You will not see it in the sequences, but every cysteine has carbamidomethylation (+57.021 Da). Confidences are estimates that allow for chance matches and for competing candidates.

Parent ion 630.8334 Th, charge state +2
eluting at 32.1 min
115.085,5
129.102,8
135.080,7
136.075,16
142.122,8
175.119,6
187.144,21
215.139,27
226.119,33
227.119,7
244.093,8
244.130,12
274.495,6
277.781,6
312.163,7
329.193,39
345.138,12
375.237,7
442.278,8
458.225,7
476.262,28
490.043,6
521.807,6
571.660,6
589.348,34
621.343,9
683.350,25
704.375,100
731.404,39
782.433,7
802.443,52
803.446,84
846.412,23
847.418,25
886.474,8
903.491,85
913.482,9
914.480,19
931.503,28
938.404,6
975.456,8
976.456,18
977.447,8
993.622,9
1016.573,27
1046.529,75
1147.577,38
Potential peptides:
- ITDQVDLFPGR 99%
Formula: C56H89N15O18
Theoretical neutral mass: 1259.6510 Da
Mass error: +1.0 ppm
Intensity explained: 51%
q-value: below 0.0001
Protein: Methylmalonyl-CoA carboxyltransferase 12S subunit (FEAC_22110, A0A0D8FUT2)
Protein positions: 123-133
Taxon: Ferrimicrobium acidiphilum
Observed mass: 1259.652 Da
Order taken from the database: P9-G10
Labelled peaks: y1 at 175.119, a2 at 187.144, b2 at 215.139, internal-DQ at 244.093, y3-NH3 at 312.163, y3 at 329.193, internal-TDQ at 345.138, b4 at 458.225, y4 at 476.262, y5 at 589.348, y6 at 704.375, y7 at 803.446, y8-H2O at 913.482, y8 at 931.503, y9 at 1046.529, y10 at 1147.577
Likely co-fragmented peptide: GSVLTAVQEVTR/2 at m/z 630.35, with b3 at 244.130, y3 at 375.237, y6 at 731.404, y7 at 802.443, y8 at 903.491, y9 at 1016.573

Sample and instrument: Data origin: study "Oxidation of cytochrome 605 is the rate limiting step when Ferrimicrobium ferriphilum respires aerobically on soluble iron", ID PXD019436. Species of origin: Ferrimicrobium acidiphilum DSM 19497. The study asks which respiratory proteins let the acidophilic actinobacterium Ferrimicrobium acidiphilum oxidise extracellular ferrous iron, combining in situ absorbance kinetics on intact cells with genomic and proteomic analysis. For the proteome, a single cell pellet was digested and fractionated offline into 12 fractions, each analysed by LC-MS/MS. Sample conditions: strain: DSM 19497; material: cells. Proteins were subjected to digestion with trypsin. Instrument used: Orbitrap Fusion. Fragmentation used: HCD.